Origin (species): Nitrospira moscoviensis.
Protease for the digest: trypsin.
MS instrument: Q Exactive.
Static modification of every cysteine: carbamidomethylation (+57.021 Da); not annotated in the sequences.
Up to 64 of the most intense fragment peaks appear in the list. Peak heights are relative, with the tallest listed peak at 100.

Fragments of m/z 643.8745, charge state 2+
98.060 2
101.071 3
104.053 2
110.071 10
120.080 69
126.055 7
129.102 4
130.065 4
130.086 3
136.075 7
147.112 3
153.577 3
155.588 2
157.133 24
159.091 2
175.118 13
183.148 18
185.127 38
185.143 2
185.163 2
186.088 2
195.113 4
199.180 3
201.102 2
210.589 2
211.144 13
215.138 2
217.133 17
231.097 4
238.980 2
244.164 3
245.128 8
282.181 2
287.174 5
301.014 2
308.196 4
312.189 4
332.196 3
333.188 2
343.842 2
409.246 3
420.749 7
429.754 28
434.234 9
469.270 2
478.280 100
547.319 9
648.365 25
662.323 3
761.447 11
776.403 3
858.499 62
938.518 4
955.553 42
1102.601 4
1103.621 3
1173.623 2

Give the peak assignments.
[(175.118, "y1 +R"), (333.188, "y3 +SA"), (434.234, "y4 +T"), (547.319, "y5 +L"), (648.365, "y6 +T"), (761.447, "y7 +L"), (858.499, "y8 +P"), (429.754, "y8 2+"), (955.553, "y9 +P"), (478.280, "y9 2+"), (185.127, "b2 +IA"), (332.196, "b3 +F"), (420.749, "y8-H2O 2+"), (938.518, "y9-NH3"), (469.270, "y9-H2O 2+"), (157.133, "a2"), (183.148, "internal PL-CO"), (195.113, "internal PP"), (211.144, "internal PL"), (215.138, "internal LT"), (217.133, "internal FP-CO"), (245.128, "internal FP"), (308.196, "internal PPL"), (312.189, "internal PLT"), (409.246, "internal PPLT"), (120.080, "Imm-F")]

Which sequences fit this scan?
IAFPPLTLTSAR
Probability: 0.99
Next best: none in contention

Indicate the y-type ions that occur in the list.
y1, y3, y4, y5, y6, y7, y8 and y9.